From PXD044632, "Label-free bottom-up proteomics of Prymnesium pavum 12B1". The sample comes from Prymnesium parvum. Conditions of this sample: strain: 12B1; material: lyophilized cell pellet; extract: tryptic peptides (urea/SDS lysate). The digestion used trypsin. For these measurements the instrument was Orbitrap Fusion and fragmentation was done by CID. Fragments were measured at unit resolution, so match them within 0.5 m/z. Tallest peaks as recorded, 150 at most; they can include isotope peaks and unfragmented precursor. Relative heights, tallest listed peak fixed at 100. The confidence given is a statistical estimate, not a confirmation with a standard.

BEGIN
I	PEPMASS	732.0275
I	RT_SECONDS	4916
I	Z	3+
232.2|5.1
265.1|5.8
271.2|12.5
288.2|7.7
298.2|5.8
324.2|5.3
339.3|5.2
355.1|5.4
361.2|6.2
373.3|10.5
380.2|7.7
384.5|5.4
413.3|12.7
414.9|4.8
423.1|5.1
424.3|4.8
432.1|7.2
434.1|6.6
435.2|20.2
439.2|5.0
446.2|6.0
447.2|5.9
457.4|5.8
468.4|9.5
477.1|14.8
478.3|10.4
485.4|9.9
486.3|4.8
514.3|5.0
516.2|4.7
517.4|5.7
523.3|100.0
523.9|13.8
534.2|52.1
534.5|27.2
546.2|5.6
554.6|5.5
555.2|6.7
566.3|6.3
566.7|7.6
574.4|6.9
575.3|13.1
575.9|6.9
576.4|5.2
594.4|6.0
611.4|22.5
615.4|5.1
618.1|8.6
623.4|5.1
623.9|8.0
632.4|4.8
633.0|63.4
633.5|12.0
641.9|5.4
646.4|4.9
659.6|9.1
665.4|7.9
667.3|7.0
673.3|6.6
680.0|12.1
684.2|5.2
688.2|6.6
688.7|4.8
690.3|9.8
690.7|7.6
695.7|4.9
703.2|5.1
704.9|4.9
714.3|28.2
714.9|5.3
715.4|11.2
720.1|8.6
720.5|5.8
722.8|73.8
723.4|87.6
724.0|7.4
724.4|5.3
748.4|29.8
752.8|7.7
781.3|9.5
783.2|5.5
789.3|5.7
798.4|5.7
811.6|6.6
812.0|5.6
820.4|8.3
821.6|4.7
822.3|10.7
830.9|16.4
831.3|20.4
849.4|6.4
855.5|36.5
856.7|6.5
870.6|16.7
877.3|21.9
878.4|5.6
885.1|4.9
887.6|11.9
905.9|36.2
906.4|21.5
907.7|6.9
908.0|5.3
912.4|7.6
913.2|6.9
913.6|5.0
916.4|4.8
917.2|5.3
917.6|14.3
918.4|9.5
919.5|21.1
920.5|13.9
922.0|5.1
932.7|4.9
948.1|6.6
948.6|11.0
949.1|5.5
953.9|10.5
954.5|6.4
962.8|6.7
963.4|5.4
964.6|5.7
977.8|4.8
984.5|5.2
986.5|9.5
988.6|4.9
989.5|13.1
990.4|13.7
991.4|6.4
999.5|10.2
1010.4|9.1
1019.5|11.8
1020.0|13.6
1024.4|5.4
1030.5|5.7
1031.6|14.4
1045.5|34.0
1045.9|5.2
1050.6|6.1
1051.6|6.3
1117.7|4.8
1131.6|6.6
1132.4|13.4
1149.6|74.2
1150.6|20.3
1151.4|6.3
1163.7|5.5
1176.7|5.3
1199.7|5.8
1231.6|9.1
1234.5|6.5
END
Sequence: GVNLTSPHEDVPAEDVVM(+15.99)LR
Confidence: 99%
Alternative assignments: none
PTMs: oxidation on M18
Chemical formula: C93H152N26O33S
Precursor error: -5.9 ppm
Bond coverage: 11 of 19
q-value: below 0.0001
From protein: inorganic diphosphatase (AB1Y20_020116, A0AB34JWA3)
Protein positions: 128-147
Species: Prymnesium parvum
Precursor neutral mass: 2193.061 Da
Order taken from the database: G1-V2, N3-L4, S6-V11, L19-R20
Ion assignments:
288.2  y2
435.2  y3
534.2  y4
633.5  y5
748.4  y6
877.3  y7
948.6  y8
1045.5  y9
523.3  y9++
855.5  y15++
905.9  y16++
1019.5  y18++
485.4  b5
1149.6  b11
575.3  b11++
623.9  b12++
659.6  b13++
781.3  b15++
831.3  b16++
271.2  b3 or y2-NH3
468.4  b9++ or b5-NH3
1010.4  b19++ or y18-H2O++
878.4  y7 13C
1150.6  b11 13C